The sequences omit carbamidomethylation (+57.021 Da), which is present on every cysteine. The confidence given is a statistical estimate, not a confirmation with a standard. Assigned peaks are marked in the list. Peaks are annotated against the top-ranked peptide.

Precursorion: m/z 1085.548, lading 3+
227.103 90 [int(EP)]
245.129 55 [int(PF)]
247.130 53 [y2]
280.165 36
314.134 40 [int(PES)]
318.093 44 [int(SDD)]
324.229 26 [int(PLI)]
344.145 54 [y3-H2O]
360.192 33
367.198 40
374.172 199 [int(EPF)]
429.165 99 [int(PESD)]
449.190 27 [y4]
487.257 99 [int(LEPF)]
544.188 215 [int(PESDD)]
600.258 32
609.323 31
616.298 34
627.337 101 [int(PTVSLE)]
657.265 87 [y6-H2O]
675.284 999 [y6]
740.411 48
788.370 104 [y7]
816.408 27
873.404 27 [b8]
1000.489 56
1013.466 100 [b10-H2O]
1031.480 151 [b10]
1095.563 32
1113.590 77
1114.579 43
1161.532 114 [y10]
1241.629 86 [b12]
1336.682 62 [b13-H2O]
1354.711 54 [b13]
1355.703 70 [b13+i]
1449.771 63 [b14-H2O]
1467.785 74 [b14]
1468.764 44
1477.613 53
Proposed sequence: TAQGWISEGTPLILPTVSLEPFEIPESDDL [highly likely, 90%]
Modifications: none; Monoisotopic mass: 3253.6282 Da; Explained intensity: 84%; Bond coverage: 10 of 29; Protein: Myozenin-2b isoform X1 (myoz2b, A0AC58HES0); Order taken from the database: T1-E8, G9-T10, P11-L12, P15-E20, P21-E23, P25-E26, S27-D28, D29-L30

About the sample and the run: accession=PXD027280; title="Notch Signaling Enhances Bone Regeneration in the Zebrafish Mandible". Organism(s): Danio rerio. Sample details: material: regenerating mandible tissue. The proteins underwent trypsin digestion. Mass spectrometer used: Q Exactive HF. The software merged each recognised isotope cluster into one peak at charge 1.